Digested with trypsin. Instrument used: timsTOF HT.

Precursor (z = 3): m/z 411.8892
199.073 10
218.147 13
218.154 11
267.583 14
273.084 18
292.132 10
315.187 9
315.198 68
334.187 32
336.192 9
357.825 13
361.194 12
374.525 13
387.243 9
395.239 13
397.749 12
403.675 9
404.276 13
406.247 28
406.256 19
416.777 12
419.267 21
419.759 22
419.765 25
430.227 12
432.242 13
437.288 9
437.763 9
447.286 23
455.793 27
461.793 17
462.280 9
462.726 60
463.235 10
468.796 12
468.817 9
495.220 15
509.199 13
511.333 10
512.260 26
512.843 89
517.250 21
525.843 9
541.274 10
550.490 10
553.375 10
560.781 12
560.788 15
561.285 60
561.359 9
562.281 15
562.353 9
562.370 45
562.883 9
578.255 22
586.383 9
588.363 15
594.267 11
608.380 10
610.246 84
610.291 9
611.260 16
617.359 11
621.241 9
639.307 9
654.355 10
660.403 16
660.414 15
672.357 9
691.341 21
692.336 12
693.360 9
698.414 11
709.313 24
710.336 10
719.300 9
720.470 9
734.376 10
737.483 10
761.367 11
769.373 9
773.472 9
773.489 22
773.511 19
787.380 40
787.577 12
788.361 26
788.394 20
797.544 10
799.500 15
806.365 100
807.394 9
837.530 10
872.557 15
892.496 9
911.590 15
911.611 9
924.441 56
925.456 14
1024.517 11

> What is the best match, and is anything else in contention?
IPVHDEIDPAK, 99%

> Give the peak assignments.
* 315.198 = y3
* 462.726 = y8 2+
* 924.441 = y8
* 787.380 = y7
* 512.260 = y9 2+
* 691.341 = b6
* 560.788 = y10 2+
* 218.147 = y2
* 430.227 = y4
* 654.355 = y6-H2O
* 672.357 = y6
* 769.373 = y7-H2O

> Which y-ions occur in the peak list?
y2, y3, y4, y6, y7, y8, y9 and y10.

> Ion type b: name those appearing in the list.
b6.